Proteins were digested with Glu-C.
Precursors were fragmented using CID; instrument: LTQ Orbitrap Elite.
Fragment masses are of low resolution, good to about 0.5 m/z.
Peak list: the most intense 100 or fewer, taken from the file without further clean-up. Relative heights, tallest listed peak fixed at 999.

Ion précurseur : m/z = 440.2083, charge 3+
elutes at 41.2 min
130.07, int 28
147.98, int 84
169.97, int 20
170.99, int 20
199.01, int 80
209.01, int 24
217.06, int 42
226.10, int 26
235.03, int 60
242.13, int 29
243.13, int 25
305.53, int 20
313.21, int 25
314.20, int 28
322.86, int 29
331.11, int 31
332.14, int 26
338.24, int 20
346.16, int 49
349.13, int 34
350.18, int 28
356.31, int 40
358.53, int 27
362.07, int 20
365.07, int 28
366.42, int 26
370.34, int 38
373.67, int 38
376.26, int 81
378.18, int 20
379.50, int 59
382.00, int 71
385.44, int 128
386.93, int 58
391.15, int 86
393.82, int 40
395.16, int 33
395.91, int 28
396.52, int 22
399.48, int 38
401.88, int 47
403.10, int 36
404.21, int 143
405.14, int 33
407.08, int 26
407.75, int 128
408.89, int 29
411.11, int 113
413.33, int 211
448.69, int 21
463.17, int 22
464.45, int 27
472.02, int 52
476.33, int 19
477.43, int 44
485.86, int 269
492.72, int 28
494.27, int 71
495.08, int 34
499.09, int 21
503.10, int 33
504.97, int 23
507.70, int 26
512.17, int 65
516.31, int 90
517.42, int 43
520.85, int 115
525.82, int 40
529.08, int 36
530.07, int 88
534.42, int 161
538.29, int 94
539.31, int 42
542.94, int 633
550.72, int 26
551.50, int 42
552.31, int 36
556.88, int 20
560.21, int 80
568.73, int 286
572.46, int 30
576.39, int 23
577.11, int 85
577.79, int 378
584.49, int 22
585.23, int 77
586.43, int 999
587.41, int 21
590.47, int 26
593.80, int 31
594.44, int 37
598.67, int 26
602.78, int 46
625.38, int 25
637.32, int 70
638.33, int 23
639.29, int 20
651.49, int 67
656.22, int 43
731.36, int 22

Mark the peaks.
147.98 = y1+ | 235.03 = y2+ | 349.13 = y3+ | 512.17 = y4+ | 356.31 = b3+ | 516.31 = b4+ | 404.21 = b6++ | 485.86 = b7++ | 542.94 = b8++ | 586.43 = b9++

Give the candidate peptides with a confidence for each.
NKLC[Carbamidomethyl]KYYNSE
ID confidence: high, 99%

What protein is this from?
Spermidine synthase (SPBC12C2.07c, Q09741), residues 267 to 276.

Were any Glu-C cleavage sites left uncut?
It has none.